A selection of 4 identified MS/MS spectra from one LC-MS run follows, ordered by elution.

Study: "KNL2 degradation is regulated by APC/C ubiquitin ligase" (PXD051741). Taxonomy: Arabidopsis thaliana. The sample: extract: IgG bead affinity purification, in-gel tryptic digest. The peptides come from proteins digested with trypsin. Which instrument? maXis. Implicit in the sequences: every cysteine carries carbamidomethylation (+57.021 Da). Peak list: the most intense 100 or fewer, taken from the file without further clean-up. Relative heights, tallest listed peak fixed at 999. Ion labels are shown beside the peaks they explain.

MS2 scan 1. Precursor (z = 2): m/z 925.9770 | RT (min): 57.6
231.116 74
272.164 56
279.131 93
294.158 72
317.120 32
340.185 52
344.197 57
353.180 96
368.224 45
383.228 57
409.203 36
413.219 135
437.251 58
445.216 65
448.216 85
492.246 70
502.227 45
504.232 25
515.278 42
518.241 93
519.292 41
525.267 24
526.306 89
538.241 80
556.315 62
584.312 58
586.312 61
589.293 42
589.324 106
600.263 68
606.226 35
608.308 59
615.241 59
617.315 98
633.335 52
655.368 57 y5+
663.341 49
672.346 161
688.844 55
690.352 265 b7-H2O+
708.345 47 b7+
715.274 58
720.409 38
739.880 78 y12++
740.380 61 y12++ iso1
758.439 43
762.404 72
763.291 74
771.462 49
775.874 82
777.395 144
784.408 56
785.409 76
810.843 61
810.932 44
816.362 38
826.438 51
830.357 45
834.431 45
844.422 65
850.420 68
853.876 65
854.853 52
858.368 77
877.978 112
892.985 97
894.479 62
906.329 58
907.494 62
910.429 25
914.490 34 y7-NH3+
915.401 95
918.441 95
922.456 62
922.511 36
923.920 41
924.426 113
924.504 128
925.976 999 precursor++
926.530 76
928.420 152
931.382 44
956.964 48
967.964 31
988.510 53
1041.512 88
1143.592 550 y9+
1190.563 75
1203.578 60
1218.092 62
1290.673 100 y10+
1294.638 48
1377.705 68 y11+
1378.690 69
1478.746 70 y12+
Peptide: TTGLTSFPDYLVLHMR
Est. probability: 90%
Molecular formula: C84H131N21O24S
Monoisotopic mass: 1849.9397 Da
Precursor mass error: -0.1 ppm
Order not fixed by the main ion series: T1-L4, P8-L11, V12-R16

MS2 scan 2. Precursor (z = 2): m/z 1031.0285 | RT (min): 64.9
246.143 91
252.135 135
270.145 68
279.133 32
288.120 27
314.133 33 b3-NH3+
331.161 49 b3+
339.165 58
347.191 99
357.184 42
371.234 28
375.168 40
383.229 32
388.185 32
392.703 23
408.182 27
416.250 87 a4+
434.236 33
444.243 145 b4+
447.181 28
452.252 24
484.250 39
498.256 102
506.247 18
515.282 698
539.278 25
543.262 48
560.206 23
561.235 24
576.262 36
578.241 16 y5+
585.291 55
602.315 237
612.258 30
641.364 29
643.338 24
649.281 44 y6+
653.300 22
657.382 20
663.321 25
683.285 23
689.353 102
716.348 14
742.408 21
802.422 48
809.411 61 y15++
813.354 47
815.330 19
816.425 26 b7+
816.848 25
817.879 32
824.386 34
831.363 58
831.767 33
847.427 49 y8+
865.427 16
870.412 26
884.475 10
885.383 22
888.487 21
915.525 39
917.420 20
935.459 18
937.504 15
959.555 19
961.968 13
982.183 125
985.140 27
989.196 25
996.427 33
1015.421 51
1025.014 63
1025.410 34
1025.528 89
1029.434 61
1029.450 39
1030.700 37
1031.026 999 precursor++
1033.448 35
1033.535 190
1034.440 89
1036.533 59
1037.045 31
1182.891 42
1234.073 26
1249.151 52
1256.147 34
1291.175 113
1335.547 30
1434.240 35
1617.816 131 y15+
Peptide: TTQIPQFVLDAVVADNSDK
Est. probability: 90%
Molecular formula: C90H145N23O32
Monoisotopic mass: 2060.0426 Da
Precursor mass error: -0.1 ppm
Order not fixed by the main ion series: T1-Q3, P5-F7, V8-A11, D15-K19

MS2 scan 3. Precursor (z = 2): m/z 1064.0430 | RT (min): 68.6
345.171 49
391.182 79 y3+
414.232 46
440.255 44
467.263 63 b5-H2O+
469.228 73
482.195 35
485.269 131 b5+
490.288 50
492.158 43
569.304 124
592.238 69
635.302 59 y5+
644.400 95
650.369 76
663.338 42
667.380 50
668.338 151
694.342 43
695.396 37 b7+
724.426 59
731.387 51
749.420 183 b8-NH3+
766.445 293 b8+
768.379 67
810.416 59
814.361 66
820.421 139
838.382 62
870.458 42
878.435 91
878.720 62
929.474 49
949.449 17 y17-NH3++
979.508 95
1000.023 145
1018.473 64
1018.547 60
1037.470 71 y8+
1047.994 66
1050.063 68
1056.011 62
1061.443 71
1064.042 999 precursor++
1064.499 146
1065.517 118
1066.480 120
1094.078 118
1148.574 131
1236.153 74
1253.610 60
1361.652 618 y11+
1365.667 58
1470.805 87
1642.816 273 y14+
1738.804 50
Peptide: VLSANPLAPLNIECLMDEK
Est. probability: 90%
Molecular formula: C92H155N23O30S2
Monoisotopic mass: 2126.0752 Da
Precursor mass error: -1.7 ppm
Order not fixed by the main ion series: V1-N5, P6-L7, P9-N11, I12-C14, L15-M16, D17-K19

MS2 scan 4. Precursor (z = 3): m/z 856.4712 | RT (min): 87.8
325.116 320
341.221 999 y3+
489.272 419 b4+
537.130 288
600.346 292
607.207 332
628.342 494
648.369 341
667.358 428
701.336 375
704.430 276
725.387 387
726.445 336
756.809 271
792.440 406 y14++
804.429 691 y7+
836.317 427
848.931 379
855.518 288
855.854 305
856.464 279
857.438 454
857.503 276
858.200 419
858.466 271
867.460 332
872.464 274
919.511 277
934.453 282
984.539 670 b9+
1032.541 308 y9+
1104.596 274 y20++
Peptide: IFVEPDLGIPLDLLDLSVYNPPK
Est. probability: 90%
Molecular formula: C122H191N25O35
Monoisotopic mass: 2566.3934 Da
Precursor mass error: -0.7 ppm
Order not fixed by the main ion series: I1-V3, P5-I9, P10-L14, D15-L16, S17-N20, P21-K23